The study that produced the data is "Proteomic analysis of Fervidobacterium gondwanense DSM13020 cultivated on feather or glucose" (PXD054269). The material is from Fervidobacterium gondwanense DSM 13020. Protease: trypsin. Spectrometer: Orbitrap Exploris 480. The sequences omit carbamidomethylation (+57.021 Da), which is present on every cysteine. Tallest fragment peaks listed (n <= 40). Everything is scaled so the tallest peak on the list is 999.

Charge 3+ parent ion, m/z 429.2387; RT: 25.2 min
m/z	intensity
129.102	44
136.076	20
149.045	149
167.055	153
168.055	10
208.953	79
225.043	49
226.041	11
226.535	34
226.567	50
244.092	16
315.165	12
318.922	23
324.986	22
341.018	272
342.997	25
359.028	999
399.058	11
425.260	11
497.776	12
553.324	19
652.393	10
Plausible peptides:
  YKAGDVVQHLR (prob. 0.90)
PTMs: none
Mass error: +0.3 ppm
Share of listed intensity explained: 4%
Bond coverage: 4 of 10
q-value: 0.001
Protein's organism: Fervidobacterium gondwanense
Precursor neutral mass: 1284.694 Da
Peak identities:
425.260,y3
553.324,y4
652.393,y5
497.776,y9(2+)
136.076,Imm-Y